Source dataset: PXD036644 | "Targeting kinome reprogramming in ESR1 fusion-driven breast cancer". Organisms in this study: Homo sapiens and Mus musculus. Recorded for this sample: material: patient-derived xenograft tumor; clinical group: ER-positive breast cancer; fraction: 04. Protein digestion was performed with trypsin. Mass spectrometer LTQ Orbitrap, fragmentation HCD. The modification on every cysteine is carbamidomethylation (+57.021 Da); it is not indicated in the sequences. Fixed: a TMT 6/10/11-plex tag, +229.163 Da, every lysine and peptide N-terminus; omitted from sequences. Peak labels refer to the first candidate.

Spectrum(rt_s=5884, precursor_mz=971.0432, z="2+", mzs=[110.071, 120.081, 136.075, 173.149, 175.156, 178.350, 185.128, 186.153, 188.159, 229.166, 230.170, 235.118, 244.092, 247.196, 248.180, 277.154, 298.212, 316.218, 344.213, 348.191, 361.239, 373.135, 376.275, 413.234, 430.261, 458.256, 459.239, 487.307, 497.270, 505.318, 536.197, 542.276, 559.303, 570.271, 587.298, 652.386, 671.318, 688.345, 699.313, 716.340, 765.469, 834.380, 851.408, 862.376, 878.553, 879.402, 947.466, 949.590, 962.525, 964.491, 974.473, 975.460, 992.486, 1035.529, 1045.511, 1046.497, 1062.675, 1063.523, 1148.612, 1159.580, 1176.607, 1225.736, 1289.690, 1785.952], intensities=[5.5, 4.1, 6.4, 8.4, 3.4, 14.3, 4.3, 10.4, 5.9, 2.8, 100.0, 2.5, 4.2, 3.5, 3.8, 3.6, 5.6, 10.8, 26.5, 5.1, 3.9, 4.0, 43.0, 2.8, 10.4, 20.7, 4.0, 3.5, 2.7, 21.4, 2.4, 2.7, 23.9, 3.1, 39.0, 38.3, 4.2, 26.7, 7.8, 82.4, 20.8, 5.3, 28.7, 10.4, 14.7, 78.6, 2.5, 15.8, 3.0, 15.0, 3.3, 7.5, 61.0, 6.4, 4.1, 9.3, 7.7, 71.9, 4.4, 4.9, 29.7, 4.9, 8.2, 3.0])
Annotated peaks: 120.081 = imm F, 136.075 = imm Y, 185.128 = internal-LA, 230.170 = intact tag, 244.092 = internal-NE, 277.154 = internal-YL, 298.212 = internal-LAL, 316.218 = a1, 344.213 = b1, 348.191 = internal-YLA, 373.135 = internal-NEE, 376.275 = y1, 430.261 = a2, 458.256 = b2, 487.307 = y2-H2O, 505.318 = y2, 536.197 = internal-NEEY, 559.303 = a3, 570.271 = b3-NH3, 587.298 = b3, 652.386 = y3, 688.345 = a4, 699.313 = b4-NH3, 716.340 = b4, 765.469 = y4, 851.408 = a5, 862.376 = b5-NH3, 878.553 = y5, 879.402 = b5, 949.590 = y6, 962.525 = parent-NH3^2, 964.491 = a6, 974.473 = b6-H2O, 975.460 = b6-NH3, 992.486 = b6, 1035.529 = a7, 1045.511 = b7-H2O, 1046.497 = b7-NH3, 1062.675 = y7, 1063.523 = b7, 1148.612 = a8, 1159.580 = b8-NH3, 1176.607 = b8, 1225.736 = y8, 1289.690 = b9
Proposed sequence: NNEEYLALIFEK
Conf.: 90%
Other possibilities: none close
Modifications: only the fixed ones
Formula: C84[13C]8H143N17[15N]2O26
Precursor error: +3.0 ppm
Cleavages seen: 11 of 11
Observed mass: 1940.072 Da
Residues whose order the peaks leave open: none